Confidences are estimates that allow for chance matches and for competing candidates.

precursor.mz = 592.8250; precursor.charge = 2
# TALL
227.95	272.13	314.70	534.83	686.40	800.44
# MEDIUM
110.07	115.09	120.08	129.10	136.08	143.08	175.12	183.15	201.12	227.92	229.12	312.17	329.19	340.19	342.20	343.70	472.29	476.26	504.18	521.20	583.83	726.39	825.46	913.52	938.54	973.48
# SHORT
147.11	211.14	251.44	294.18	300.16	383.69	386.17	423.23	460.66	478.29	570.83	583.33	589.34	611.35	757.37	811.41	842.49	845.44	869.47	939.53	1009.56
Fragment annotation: 175.12 is y1, 329.19 is y3, 476.26 is y4, 589.34 is y5, 686.40 is y6, 343.70 is y6 2+, 800.44 is y7, 913.52 is y8, 143.08 is b2, 272.13 is b3, 312.17 is y3-NH3, 115.09 is a2, 583.83 is precursor-H2O 2+, 183.15 is int. PL-CO, 211.14 is int. PL, 120.08 is imm(F)
Matches:
1) AAEINPLFPGR, confident, 99%
Molecular formula: C54H85N15O15
Calculated mass: 1183.6350 Da
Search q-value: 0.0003
Protein: 2-oxoadipate dehydrogenase complex component E1 (DHTKD1, A0A0P6IZX2)
Protein's organism: Heterocephalus glaber
Stretches of unproven order: P9-G10

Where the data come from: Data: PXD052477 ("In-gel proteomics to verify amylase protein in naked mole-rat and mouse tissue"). Species in the dataset: Mus musculus and Heterocephalus glaber. Experimental condition: extract: in-gel tryptic digest. Protease for the digest: trypsin. Acquisition details: instrument Orbitrap Exploris 480, fragmentation HCD.